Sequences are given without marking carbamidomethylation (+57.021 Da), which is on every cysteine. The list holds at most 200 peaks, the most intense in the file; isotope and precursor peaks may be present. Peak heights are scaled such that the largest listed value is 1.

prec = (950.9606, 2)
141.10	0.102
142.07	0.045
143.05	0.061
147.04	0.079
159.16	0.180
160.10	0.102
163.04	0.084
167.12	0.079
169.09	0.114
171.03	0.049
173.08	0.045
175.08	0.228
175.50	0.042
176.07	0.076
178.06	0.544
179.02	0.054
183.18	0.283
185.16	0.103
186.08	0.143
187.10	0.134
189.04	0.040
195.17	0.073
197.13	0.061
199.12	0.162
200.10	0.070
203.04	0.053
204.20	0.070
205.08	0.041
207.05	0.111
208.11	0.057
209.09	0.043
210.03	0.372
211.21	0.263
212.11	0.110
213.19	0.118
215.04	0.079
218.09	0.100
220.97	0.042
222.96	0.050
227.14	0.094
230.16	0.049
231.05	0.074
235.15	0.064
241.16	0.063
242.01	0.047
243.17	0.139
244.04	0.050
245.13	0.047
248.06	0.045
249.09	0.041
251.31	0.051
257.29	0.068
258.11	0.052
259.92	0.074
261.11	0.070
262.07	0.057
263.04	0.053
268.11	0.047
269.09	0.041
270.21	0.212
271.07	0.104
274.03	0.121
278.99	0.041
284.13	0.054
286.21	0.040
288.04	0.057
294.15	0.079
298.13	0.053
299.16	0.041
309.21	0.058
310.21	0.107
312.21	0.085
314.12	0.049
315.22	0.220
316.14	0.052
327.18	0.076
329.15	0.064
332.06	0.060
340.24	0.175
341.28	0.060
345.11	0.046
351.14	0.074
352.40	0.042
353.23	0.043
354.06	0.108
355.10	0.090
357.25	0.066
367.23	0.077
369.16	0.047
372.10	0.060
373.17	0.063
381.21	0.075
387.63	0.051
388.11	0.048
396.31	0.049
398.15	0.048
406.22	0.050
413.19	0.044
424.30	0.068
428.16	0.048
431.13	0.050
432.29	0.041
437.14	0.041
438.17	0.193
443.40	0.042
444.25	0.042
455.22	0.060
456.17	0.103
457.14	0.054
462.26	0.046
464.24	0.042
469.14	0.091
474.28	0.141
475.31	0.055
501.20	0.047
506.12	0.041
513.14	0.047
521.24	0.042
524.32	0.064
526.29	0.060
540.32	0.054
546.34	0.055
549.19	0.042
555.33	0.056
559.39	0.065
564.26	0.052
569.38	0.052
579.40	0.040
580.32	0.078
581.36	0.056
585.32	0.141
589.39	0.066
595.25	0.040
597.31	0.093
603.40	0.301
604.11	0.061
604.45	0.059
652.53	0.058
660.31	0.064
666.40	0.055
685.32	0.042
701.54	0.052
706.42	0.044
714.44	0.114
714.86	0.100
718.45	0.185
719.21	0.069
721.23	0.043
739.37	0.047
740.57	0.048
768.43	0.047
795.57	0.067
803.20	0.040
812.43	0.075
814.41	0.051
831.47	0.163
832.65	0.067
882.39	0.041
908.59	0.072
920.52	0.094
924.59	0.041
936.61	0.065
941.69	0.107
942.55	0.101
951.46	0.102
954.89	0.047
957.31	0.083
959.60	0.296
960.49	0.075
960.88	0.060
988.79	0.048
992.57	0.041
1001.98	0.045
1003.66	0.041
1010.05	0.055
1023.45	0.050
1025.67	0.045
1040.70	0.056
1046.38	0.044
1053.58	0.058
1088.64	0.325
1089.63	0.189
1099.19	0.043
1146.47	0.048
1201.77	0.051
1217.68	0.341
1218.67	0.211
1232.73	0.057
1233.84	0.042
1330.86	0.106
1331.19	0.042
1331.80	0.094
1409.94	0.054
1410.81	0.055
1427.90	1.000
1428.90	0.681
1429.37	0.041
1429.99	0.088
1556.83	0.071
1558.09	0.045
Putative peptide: GTEGEPLEEQLDESLVR (99%)
Chemical formula: C79H129N21O33
Calculated mass: 1899.9062 Da
Intensity explained: 30%
Observed mass: 1899.907 Da
Fragment ions: 141.10: b(2)-H2O, 159.16: b(2), 175.08: y(1), 270.21: b(3)-H2O, 327.18: b(4)-H2O, 456.17: b(5)-H2O, 474.28: b(5) or y(4), 585.32: y(5)-H2O, 603.40: y(5), 666.40: b(7)-H2O, 714.44: y(12)++, 718.45: y(6), 831.47: y(7), 832.65: y(7) iso1, 959.60: y(8), 960.49: y(8) iso1, 1088.64: y(9), 1089.63: y(9) iso1, 1217.68: y(10), 1218.67: y(10) iso1, 1330.86: y(11), 1427.90: y(12), 1428.90: y(12) iso1, 1556.83: y(13)

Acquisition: Proteins were cut into peptides with trypsin. The spectra were recorded with HCD fragmentation. Low-resolution MS/MS; allow 0.5 m/z on fragment masses.